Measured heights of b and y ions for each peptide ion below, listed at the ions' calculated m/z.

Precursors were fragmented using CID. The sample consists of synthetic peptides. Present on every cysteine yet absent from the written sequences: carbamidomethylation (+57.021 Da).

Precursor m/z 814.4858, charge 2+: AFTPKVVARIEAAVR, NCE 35
274.187 / 5 y2, 320.160 / 6 b3, 345.224 / 4 y3, 372.226 / 1 b7²⁺, 416.262 / 75 y4, 417.213 / 9 b4, 443.267 / 1 y8²⁺, 485.795 / 1 b9²⁺, 492.801 / 1 y9²⁺, 542.335 / 5 y10²⁺,
542.337 / 5 b10²⁺, 545.304 / 14 y5, 545.308 / 14 b5, 606.383 / 3 y11²⁺, 606.859 / 3 b11²⁺, 642.377 / 3 b12²⁺, 644.377 / 13 b6, 654.909 / 78 y12²⁺, 658.388 / 25 y6, 677.896 / 10 b13²⁺,
705.433 / 26 y13²⁺, 727.430 / 17 b14²⁺, 743.445 / 11 b7, 814.482 / 1 b8, 814.489 / 1 y7, 885.526 / 8 y8, 970.583 / 15 b9, 984.595 / 12 y9, 1083.663 / 11 y10, 1083.667 / 11 b10,
1211.758 / 3 y11, 1212.710 / 100 b11, 1283.747 / 5 b12, 1308.811 / 5 y12, 1354.784 / 16 b13, 1409.859 / 7 y13, 1453.853 / 64 b14

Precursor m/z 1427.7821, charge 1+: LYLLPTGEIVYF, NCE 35
428.218 / 1 y3, 503.323 / 3 b4, 541.302 / 1 y4, 600.376 / 1 b5, 670.345 / 1 y5, 701.423 / 3 b6, 727.366 / 1 y6, 758.445 / 3 b7, 828.414 / 2 y7, 887.487 / 27 b8,
925.467 / 70 y8, 1000.571 / 39 b9, 1038.551 / 23 y9, 1099.640 / 91 b10, 1151.635 / 6 y10, 1262.703 / 100 b11, 1314.698 / 1 y11

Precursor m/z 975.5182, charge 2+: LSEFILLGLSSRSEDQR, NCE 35
303.178 / 21 y2, 330.166 / 1 b3, 418.204 / 2 y3, 477.234 / 1 b4, 539.268 / 1 y9²⁺, 547.247 / 1 y4, 567.779 / 1 y10²⁺, 590.318 / 3 b5, 624.321 / 1 y11²⁺, 634.279 / 2 y5,
680.863 / 1 y12²⁺, 702.398 / 1 b13²⁺, 703.403 / 1 b6, 737.405 / 1 y13²⁺, 790.380 / 1 y6, 810.939 / 5 y14²⁺, 816.487 / 1 b7, 824.433 / 1 b15²⁺, 873.508 / 2 b8, 875.460 / 2 y15²⁺,
877.412 / 2 y7, 918.976 / 2 y16²⁺, 964.444 / 2 y8, 986.592 / 1 b9, 1073.624 / 6 b10, 1077.528 / 1 y9, 1134.550 / 2 y10, 1160.656 / 1 b11, 1247.634 / 1 y11, 1316.757 / 3 b12,
1360.718 / 5 y12, 1403.789 / 1 b13, 1473.802 / 1 y13, 1532.832 / 6 b14, 1620.870 / 1 y14, 1647.859 / 100 b15, 1775.917 / 3 b16

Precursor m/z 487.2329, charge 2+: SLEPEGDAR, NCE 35
175.119 / 1 y1, 201.123 / 32 b2, 246.156 / 7 y2, 274.127 / 1 y5²⁺, 322.654 / 10 y6²⁺, 330.166 / 39 b3, 361.183 / 1 y3, 387.175 / 20 y7²⁺, 418.204 / 4 y4, 427.219 / 1 b4,
443.717 / 1 y8²⁺, 547.247 / 1 y5, 556.261 / 1 b5, 613.283 / 1 b6, 644.300 / 100 y6, 728.310 / 4 b7, 773.342 / 23 y7, 799.347 / 1 b8

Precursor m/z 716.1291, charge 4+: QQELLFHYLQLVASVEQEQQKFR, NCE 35
236.138 / 1 y5³⁺, 257.124 / 1 b2, 279.152 / 1 y6³⁺, 289.674 / 1 y4²⁺, 322.187 / 4 y2, 353.703 / 1 y5²⁺, 386.167 / 1 b3, 418.225 / 1 y6²⁺, 426.886 / 1 y10³⁺, 450.282 / 2 y3,
450.565 / 2 y11³⁺, 482.254 / 17 y7²⁺, 483.588 / 5 y12³⁺, 499.251 / 1 b4, 521.283 / 29 y13³⁺, 530.267 / 3 b8²⁺, 546.775 / 9 y8²⁺, 563.969 / 3 y14³⁺, 578.341 / 22 y4, 586.809 / 4 b9²⁺,
596.309 / 14 y9²⁺, 601.664 / 2 y15³⁺, 612.335 / 3 b5, 639.826 / 46 y10²⁺, 650.838 / 5 b10²⁺, 656.018 / 5 y16³⁺, 675.344 / 100 y11²⁺, 701.704 / 11 y17³⁺, 706.399 / 7 y5, 707.380 / 24 b11²⁺,
724.878 / 40 y12²⁺, 750.727 / 14 y18³⁺, 756.914 / 2 b12²⁺, 759.404 / 2 b6, 781.420 / 45 y13²⁺, 788.422 / 42 y19³⁺, 792.433 / 3 b13²⁺, 826.116 / 20 y20³⁺, 835.442 / 5 y6, 835.949 / 4 b14²⁺,
845.450 / 56 y14²⁺, 847.443 / 5 b21³⁺, 885.483 / 3 b15²⁺, 896.462 / 2 b7, 896.466 / 2 b22³⁺, 901.992 / 41 y15²⁺, 911.817 / 5 y22³⁺, 950.004 / 5 b16²⁺, 963.501 / 4 y7, 983.523 / 36 y16²⁺,
1014.033 / 1 b17²⁺, 1052.053 / 3 y17²⁺, 1059.526 / 1 b8, 1078.555 / 1 b18²⁺, 1092.543 / 3 y8, 1125.587 / 1 y18²⁺, 1142.584 / 1 b19²⁺, 1172.610 / 1 b9, 1191.612 / 1 y9, 1206.613 / 1 b20²⁺,
1238.671 / 1 y20²⁺, 1278.644 / 1 y10, 1300.668 / 1 b10, 1344.195 / 1 b22²⁺, 1349.681 / 1 y11, 1448.749 / 1 y12, 1561.833 / 1 y13

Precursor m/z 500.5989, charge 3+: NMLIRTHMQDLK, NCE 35
147.113 / 1 y1, 188.116 / 1 y3²⁺, 246.091 / 4 b2, 252.145 / 1 y4²⁺, 260.197 / 27 y2, 314.684 / 1 b5²⁺, 359.175 / 4 b3, 365.207 / 1 b6²⁺, 375.224 / 1 y3, 386.195 / 1 y6²⁺,
433.737 / 2 b7²⁺, 436.718 / 1 y7²⁺, 472.259 / 2 b4, 503.282 / 1 y4, 514.769 / 2 y8²⁺, 563.286 / 1 b9²⁺, 571.311 / 10 y9²⁺, 620.800 / 100 b10²⁺, 627.853 / 51 y10²⁺, 628.360 / 51 b5,
634.323 / 3 y5, 677.342 / 3 b11²⁺, 693.373 / 3 y11²⁺, 729.408 / 1 b6, 771.382 / 1 y6, 866.466 / 1 b7, 872.429 / 1 y7, 997.507 / 1 b8, 1028.531 / 1 y8

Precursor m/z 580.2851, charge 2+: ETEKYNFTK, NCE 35
231.098 / 4 b2, 248.160 / 17 y2, 326.153 / 1 b5²⁺, 360.140 / 3 b3, 383.174 / 1 b6²⁺, 395.229 / 15 y3, 400.719 / 37 y6²⁺, 456.709 / 26 b7²⁺, 465.240 / 13 y7²⁺, 488.235 / 2 b4,
507.232 / 9 b8²⁺, 509.272 / 40 y4, 515.764 / 56 y8²⁺, 651.298 / 4 b5, 672.335 / 100 y5, 765.341 / 5 b6, 800.430 / 41 y6, 912.410 / 11 b7, 929.473 / 25 y7, 1013.457 / 16 b8,
1030.520 / 1 y8

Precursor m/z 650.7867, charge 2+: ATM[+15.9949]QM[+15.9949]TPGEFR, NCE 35
303.156 / 1 y5²⁺, 320.127 / 3 b3, 322.187 / 30 y2, 427.197 / 1 y7²⁺, 448.186 / 6 b4, 451.230 / 4 y3, 491.227 / 3 y8²⁺, 508.251 / 6 y4, 564.744 / 70 y9²⁺, 595.221 / 18 b5,
605.304 / 100 y5, 615.268 / 39 y10²⁺, 696.269 / 24 b6, 706.352 / 46 y6, 793.322 / 1 b7, 850.343 / 2 b8, 853.387 / 20 y7, 979.386 / 14 b9, 981.446 / 26 y8, 1126.454 / 6 b10,
1128.481 / 2 y9

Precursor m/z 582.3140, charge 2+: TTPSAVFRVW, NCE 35
203.103 / 3 b2, 205.097 / 5 y1, 300.155 / 1 b3, 304.166 / 3 y2, 387.187 / 1 b4, 389.224 / 2 y6²⁺, 430.735 / 1 b8²⁺, 458.225 / 2 b5, 460.267 / 3 y3, 480.269 / 7 b9²⁺,
481.266 / 100 y8²⁺, 557.293 / 3 b6, 607.335 / 5 y4, 704.361 / 1 b7, 706.404 / 4 y5, 777.441 / 2 y6, 860.462 / 5 b8, 864.473 / 1 y7, 959.531 / 9 b9, 961.525 / 8 y8

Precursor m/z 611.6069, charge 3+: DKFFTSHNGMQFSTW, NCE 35
196.102 / 1 b3²⁺, 205.097 / 13 y1, 244.129 / 1 b2, 306.145 / 8 y2, 320.160 / 1 b5²⁺, 363.676 / 1 b6²⁺, 391.198 / 1 b3, 393.177 / 2 y3, 432.206 / 1 b7²⁺, 489.227 / 1 b8²⁺,
517.738 / 1 b9²⁺, 538.266 / 8 b4, 540.245 / 4 y4, 554.237 / 1 y9²⁺, 583.258 / 5 b10²⁺, 597.753 / 1 y10²⁺, 639.314 / 1 b5, 647.288 / 8 b11²⁺, 648.277 / 9 y11²⁺, 668.304 / 2 y5,
720.822 / 15 b12²⁺, 721.812 / 20 y12²⁺, 726.346 / 1 b6, 764.338 / 23 b13²⁺, 795.346 / 1 y13²⁺, 799.344 / 1 y6, 814.862 / 100 b14²⁺, 856.366 / 1 y7, 859.393 / 1 y14²⁺, 863.405 / 1 b7,
970.409 / 1 y8, 977.448 / 1 b8, 1034.469 / 1 b9, 1107.468 / 1 y9, 1165.510 / 1 b10, 1293.568 / 1 b11, 1295.547 / 1 y11

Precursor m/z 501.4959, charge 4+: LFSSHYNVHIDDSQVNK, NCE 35
147.113 / 1 y1, 180.616 / 1 y3²⁺, 261.156 / 5 y2, 261.160 / 5 b2, 286.645 / 1 b5²⁺, 345.674 / 1 y6²⁺, 348.192 / 1 b3, 360.224 / 2 y3, 362.510 / 1 b9³⁺, 368.177 / 1 b6²⁺,
385.532 / 1 y10³⁺, 400.205 / 1 b10³⁺, 403.188 / 1 y7²⁺, 423.546 / 1 y11³⁺, 438.547 / 1 b11³⁺, 459.730 / 1 y8²⁺, 474.732 / 1 b8²⁺, 476.890 / 1 b12³⁺, 477.900 / 1 y12³⁺, 488.283 / 1 y4,
505.900 / 1 b13³⁺, 523.587 / 4 y13³⁺, 528.259 / 1 y9²⁺, 543.262 / 2 b9²⁺, 548.586 / 1 b14³⁺, 552.597 / 1 y14³⁺, 572.283 / 1 b5, 577.794 / 1 y10²⁺, 581.608 / 100 y15³⁺, 581.609 / 100 b15³⁺,
599.804 / 1 b10²⁺, 619.624 / 1 b16³⁺, 630.631 / 32 y16³⁺, 634.815 / 1 y11²⁺, 657.317 / 1 b11²⁺, 690.342 / 1 y6, 714.831 / 1 b12²⁺, 716.347 / 2 y12²⁺, 735.346 / 1 b6, 758.347 / 1 b13²⁺,
784.876 / 1 y13²⁺, 805.369 / 1 y7, 822.376 / 1 b14²⁺, 828.392 / 1 y14²⁺, 849.389 / 1 b7, 871.908 / 1 y15²⁺, 871.910 / 1 b15²⁺, 918.453 / 1 y8, 948.457 / 1 b8, 1085.516 / 1 b9